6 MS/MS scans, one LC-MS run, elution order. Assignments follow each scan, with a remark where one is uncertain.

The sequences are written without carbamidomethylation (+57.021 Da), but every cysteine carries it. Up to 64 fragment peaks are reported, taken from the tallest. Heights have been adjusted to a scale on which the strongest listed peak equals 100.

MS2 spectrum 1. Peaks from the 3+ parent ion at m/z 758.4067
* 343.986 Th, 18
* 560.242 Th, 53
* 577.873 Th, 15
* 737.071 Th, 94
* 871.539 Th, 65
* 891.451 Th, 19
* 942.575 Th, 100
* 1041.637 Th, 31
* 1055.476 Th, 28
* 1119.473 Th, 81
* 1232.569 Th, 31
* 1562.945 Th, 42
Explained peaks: 871.54 [y8] | 942.58 [y9 +A] | 1041.64 [y10 +V] | 577.87 [y11^2+ +L] | 1119.47 [b10] | 560.24 [b10^2+] | 1232.57 [b11 +L] | 1055.48 [b10-CH4SO] | 737.07 [p-CH4SO^3+]
ID: AARETM[+15.9949]EEQGLVASKPVAITR [low]
Neutral mass: 2272.198 Da

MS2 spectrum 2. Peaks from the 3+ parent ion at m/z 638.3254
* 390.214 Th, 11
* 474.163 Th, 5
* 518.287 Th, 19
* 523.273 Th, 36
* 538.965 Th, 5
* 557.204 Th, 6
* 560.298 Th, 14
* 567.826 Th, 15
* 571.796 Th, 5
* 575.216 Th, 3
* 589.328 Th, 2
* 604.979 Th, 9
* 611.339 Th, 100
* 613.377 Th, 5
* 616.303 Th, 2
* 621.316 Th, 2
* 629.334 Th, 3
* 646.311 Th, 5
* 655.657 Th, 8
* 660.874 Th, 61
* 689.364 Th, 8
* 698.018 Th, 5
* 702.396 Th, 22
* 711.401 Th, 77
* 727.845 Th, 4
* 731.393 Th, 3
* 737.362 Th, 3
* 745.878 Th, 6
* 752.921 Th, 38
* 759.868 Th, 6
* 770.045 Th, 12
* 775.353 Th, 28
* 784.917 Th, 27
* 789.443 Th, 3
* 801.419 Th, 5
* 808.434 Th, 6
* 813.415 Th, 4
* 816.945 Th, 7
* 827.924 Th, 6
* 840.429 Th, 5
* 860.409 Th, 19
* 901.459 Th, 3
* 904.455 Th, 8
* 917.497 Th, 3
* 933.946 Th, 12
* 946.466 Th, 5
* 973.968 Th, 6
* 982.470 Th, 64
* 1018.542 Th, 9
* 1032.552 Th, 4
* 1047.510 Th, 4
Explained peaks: 518.29 [y10^2+] | 567.83 [y11^2+ +V] | 611.34 [y12^2+ +S] | 660.87 [y13^2+ +V] | 711.40 [y14^2+ +T] | 784.92 [y15^2+ +M[+15.9949]] | 789.44 [y7-NH3] | 917.50 [y9-NH3] | 1018.54 [y10-NH3] | 702.40 [y14-H2O^2+] | 752.92 [y15-CH4SO^2+] | 840.43 [y16-NH3^2+] | 474.16 [b4-H2O] | 575.22 [b5-H2O]
ID: ESQM[+15.9949]TVSVTGATGFIGRR [high]
Modified residues: oxidation on M4; Backbone bonds with an ion: 6 of 17; Neutral mass: 1911.954 Da

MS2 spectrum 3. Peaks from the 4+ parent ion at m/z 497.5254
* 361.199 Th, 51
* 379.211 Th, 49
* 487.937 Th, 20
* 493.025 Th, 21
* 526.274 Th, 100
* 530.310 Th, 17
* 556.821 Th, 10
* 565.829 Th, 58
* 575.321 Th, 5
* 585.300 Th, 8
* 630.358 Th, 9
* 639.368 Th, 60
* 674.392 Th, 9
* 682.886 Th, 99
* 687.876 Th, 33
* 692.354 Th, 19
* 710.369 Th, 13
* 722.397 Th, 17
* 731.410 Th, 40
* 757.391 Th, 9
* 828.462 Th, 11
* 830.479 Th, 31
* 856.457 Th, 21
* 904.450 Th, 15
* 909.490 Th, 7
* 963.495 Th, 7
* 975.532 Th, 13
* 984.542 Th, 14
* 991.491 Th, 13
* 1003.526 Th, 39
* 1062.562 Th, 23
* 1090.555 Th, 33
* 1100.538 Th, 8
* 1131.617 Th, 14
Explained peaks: 530.31 [y9^2+] | 565.83 [y10^2+ +A] | 639.37 [y11^2+ +F] | 682.89 [y12^2+ +S] | 731.41 [y13^2+ +P] | 487.94 [y13^3+] | 379.21 [b3 +HLQ] | 526.27 [b4 +F] | 710.37 [b6 +PS] | 556.82 [y10-H2O^2+] | 630.36 [y11-H2O^2+] | 722.40 [y13-H2O^2+] | 361.20 [b3-H2O] | 692.35 [b6-H2O] | 493.03 [p-H2O^4+]
ID: HLQFPSFADRLETAVKK [high]
Modified residues: none; Backbone bonds with an ion: 6 of 16; Neutral mass: 1986.072 Da

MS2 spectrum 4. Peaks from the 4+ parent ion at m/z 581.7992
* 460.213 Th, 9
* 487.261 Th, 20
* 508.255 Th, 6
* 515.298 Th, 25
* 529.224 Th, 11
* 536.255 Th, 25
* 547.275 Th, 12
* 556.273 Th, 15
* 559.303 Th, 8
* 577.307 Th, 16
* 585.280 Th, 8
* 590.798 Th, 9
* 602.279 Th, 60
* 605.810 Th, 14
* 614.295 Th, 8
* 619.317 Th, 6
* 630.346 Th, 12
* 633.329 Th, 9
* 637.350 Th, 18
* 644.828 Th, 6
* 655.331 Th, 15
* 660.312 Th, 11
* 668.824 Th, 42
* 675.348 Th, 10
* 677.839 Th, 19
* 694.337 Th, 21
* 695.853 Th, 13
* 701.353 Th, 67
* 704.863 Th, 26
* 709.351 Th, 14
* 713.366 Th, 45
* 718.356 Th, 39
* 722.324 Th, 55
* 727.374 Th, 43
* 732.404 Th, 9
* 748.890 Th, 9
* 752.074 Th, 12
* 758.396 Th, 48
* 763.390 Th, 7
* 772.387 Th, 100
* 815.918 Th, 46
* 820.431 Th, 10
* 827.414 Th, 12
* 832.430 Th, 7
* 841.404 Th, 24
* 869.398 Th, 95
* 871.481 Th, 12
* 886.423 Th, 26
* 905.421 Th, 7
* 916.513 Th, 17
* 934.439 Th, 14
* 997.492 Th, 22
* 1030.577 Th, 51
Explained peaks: 487.26 [y4] | 602.28 [y5 +D] | 701.35 [y6 +V] | 772.39 [y7 +A] | 536.26 [b4] | 722.32 [b5 +W] | 869.40 [b6 +F] | 997.49 [b7 +K] | 556.27 [b8^2+ +N] | 605.81 [b9^2+ +V] | 677.84 [b11^2+ +GS] | 727.37 [b12^2+ +V] | 694.34 [b18^3+] | 655.33 [y13-H2O^2+] | 547.28 [b8-H2O^2+] | 668.82 [b11-H2O^2+] | 718.36 [b12-H2O^2+] | 508.26 [a4] | 841.40 [a6] | 577.31 [p-H2O^4+]
ID: RESYWFKNVGSVVAVDQDPK [very high]
Modified residues: none; Backbone bonds with an ion: 13 of 19; Neutral mass: 2323.168 Da

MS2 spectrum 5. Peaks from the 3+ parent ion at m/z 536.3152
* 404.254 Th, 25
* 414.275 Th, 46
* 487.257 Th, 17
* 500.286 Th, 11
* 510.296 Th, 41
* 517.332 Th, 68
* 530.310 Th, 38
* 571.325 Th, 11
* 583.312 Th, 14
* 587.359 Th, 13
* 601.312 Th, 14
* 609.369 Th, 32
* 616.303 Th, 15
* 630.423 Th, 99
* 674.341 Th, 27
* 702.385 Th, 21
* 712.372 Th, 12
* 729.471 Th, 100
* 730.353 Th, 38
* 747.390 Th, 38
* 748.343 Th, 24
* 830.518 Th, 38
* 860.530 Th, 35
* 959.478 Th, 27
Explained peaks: 404.25 [y3 +EKK] | 517.33 [y4 +I] | 630.42 [y5 +L] | 860.53 [y7 +MV] | 487.26 [b4] | 747.39 [b6 +LF] | 583.31 [b5-NH3] | 530.31 [p-H2O^3+]
ID: QKTELFMVLIEKK [high]
Modified residues: none; Backbone bonds with an ion: 5 of 12; Neutral mass: 1605.924 Da

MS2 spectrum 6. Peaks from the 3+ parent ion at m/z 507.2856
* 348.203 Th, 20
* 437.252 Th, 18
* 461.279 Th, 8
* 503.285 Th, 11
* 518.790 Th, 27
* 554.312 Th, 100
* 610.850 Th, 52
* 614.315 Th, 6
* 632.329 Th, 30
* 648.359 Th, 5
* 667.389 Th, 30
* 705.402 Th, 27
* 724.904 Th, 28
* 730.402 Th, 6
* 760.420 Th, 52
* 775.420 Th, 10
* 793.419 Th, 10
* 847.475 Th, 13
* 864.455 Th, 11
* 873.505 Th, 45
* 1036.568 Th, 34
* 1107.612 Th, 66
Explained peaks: 503.29 [y5] | 632.33 [y6 +E] | 873.51 [y8 +LK] | 437.25 [y8^2+] | 1036.57 [y9 +Y] | 518.79 [y9^2+] | 1107.61 [y10 +A] | 554.31 [y10^2+] | 610.85 [y11^2+ +I] | 667.39 [y12^2+ +L] | 724.90 [y13^2+ +D] | 760.42 [b7] | 614.32 [y6-H2O] | 461.28 [LIAY internal]
ID: ADLIAYLKESTAPK [very high]
Modified residues: none; Backbone bonds with an ion: 9 of 13; Neutral mass: 1518.835 Da

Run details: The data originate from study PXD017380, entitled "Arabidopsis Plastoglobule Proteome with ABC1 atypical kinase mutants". The sample was prepared from Arabidopsis thaliana. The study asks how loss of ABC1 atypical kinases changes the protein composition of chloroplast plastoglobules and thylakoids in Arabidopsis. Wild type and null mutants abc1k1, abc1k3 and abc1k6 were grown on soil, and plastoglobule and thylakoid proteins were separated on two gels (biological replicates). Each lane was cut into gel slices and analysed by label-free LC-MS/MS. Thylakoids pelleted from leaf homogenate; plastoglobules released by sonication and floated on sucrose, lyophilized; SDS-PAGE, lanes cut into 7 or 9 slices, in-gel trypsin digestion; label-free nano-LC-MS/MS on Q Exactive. Sample details: strain: Col-0; time: 2.5 weeks growth; medium: soil, 16 hour photoperiod. Proteins were digested with trypsin. The peptides were measured on Q Exactive.